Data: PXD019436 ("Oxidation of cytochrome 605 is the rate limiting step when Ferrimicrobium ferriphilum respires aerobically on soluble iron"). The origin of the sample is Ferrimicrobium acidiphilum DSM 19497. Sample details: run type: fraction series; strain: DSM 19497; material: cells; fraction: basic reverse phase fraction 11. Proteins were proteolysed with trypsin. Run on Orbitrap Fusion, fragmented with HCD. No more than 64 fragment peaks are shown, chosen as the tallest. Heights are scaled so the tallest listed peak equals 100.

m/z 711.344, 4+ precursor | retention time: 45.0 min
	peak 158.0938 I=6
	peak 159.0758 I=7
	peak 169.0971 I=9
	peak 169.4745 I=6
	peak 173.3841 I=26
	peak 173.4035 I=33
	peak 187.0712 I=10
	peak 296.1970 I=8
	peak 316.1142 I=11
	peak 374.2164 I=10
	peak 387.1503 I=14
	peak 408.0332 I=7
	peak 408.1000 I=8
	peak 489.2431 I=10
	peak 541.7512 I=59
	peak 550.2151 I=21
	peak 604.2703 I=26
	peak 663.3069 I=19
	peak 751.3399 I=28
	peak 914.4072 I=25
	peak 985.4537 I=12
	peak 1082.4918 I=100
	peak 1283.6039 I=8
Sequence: DAEAYLGDTVNQAVITVPAYFDDAQR
Probability correct: 90%
Close rivals: none
Intensity explained: 76%; Bond coverage: 11 of 25; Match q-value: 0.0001; Protein match: Chaperone protein DnaK (dnaK, A0A0D8FY77); Position in protein: 102-127; Precursor neutral mass: 2841.347 Da; Residues the ladder does not order: D1-A2, G7-V17, P18-A19, A24-R26
Fragment ions: 158.09 is y1-NH3+, 159.08 is a2+, 169.10 is int. PA, 187.07 is b2+, 316.11 is b3+, 374.22 is y3+, 387.15 is b4+, 489.24 is y4+, 541.75 is y9++, 550.22 is b5+, 604.27 is y5+, 663.31 is b6+, 751.34 is y6+, 914.41 is y7+, 1082.49 is y9+